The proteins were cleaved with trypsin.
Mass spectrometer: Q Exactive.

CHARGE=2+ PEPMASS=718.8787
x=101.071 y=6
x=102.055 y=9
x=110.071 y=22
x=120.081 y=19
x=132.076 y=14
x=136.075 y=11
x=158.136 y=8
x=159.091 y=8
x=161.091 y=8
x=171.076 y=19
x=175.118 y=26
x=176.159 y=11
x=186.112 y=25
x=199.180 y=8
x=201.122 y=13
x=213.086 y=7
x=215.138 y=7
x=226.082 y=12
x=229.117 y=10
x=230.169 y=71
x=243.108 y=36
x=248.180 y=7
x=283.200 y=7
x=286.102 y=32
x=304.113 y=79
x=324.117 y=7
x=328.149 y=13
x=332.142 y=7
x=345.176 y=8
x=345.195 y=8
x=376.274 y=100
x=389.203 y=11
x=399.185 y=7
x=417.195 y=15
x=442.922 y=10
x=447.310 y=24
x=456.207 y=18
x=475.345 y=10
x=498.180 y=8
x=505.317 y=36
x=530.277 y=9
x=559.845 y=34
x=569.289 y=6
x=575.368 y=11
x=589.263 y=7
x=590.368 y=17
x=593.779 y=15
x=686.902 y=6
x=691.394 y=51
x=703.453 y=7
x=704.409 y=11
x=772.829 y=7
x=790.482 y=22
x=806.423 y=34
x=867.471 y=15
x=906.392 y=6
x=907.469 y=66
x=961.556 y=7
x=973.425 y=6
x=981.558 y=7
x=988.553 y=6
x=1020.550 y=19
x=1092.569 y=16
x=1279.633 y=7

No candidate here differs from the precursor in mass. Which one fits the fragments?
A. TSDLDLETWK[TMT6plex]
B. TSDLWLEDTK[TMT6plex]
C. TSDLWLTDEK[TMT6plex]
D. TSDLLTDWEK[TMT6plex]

D, TSDLLTDWEK[TMT6plex].

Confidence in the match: 0.99
Peak annotations: 102.055 -> imm(E), 159.091 -> imm(W), 161.091 -> a(2), 171.076 -> b(2)-H2O, 201.122 -> int(DL-CO), 215.138 -> int(LT), 229.117 -> int(DL), 230.169 -> intact tag, 286.102 -> b(3)-H2O, 304.113 -> b(3), 376.274 -> y(1), 389.203 -> a(4), 399.185 -> b(4)-H2O, 417.195 -> b(4), 505.317 -> y(2), 530.277 -> b(5), 691.394 -> y(3), 806.423 -> y(4), 907.469 -> y(5), 1020.550 -> y(6)